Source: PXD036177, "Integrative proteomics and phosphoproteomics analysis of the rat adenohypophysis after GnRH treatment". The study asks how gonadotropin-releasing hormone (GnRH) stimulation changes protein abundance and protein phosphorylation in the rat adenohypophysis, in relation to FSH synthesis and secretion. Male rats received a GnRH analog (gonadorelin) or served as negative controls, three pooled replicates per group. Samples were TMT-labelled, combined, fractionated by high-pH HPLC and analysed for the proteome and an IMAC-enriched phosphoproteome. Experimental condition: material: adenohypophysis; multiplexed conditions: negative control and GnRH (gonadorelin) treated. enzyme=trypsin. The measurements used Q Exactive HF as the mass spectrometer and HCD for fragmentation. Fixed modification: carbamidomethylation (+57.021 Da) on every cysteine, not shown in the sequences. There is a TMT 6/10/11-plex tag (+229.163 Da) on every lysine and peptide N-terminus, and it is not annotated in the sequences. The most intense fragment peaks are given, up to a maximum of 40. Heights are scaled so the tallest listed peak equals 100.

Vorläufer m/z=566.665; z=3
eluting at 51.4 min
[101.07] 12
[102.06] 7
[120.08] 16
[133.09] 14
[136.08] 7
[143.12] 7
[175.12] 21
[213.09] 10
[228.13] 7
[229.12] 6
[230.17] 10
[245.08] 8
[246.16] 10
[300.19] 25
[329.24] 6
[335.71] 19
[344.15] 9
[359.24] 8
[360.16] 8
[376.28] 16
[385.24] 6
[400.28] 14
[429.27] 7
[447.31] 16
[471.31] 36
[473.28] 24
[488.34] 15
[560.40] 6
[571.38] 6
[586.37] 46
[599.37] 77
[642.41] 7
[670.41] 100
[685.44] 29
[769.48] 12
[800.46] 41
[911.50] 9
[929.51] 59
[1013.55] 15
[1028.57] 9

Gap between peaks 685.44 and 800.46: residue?
With a residue mass of 115.03, aspartate (D) matches the gap of 115.02.

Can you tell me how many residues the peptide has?
Length: 14 residues.

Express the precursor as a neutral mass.
1696.973 Da, calculated as (m/z − 1.00728) × 3.

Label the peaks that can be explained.
101.07 -> imm Q | 102.06 -> imm E | 175.12 -> y1 | 228.13 -> int. LN | 230.17 -> whole tag | 245.08 -> int. ED | 246.16 -> y2 | 329.24 -> b1 | 344.15 -> int. VED | 359.24 -> y3 | 400.28 -> b2 | 471.31 -> b3 | 571.38 -> a4 | 586.37 -> y5 | 599.37 -> b4 | 642.41 -> a5 | 670.41 -> b5 | 685.44 -> y6 | 769.48 -> b6 | 800.46 -> y7 | 911.50 -> y8-H2O | 929.51 -> y8 | 1013.55 -> b8 | 1028.57 -> y9

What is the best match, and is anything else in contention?
VAAQAVEDVLNIAR, 0.99

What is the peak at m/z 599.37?
m/z 599.37 is b4: the first 4 residues (VAAQ), charge 1+.

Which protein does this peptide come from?
NAD kinase 2, mitochondrial (Nadk2, Q1HCL7), residues 309 to 322.

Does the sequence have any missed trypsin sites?
None were missed.

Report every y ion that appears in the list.
y1, y2, y3, y5, y6, y7, y8 and y9.